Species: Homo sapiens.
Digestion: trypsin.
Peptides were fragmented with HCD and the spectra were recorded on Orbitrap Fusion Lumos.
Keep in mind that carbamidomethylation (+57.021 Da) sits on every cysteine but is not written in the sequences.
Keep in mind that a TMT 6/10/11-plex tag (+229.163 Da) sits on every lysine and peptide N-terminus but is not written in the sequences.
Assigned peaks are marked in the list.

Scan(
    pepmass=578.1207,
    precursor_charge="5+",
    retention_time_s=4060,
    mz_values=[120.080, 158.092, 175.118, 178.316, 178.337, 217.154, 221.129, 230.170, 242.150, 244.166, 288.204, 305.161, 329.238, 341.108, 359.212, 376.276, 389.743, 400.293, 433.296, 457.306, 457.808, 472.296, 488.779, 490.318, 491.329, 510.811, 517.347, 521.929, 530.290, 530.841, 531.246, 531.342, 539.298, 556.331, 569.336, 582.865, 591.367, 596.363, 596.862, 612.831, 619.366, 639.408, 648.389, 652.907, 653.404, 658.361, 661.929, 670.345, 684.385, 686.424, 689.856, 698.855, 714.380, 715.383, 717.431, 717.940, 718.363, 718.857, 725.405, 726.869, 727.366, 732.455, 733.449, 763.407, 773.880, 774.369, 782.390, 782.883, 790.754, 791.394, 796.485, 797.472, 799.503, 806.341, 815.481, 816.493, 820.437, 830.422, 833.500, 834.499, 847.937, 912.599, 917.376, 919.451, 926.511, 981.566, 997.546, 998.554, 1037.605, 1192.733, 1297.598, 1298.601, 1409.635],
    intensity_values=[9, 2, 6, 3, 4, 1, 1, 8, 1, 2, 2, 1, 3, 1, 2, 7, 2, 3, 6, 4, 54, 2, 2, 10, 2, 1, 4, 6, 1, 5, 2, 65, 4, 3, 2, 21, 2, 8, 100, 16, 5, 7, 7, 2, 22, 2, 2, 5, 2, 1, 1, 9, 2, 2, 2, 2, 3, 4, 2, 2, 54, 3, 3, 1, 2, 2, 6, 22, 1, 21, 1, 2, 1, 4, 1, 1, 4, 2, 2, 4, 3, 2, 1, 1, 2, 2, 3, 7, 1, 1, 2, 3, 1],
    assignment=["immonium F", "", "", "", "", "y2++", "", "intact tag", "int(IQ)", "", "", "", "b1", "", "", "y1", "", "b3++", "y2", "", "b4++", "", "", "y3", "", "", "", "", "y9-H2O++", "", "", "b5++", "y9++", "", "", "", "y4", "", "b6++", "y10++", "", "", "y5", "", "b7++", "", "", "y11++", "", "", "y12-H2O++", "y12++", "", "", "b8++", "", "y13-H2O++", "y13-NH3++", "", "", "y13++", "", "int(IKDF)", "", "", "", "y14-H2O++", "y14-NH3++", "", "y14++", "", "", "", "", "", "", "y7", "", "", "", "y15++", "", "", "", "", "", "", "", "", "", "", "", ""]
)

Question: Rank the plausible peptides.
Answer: VIKDFMIQGGDFTRGDGTGGK
Certainty: 99%
Other possibilities: none in contention

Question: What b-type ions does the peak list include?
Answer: b1, b3, b4, b5, b6, b7 and b8.

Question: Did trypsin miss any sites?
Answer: Count: 2. Location: after K3 and R14.

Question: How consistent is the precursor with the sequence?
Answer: Theory gives m/z 578.1208; the error is then -0.2 ppm.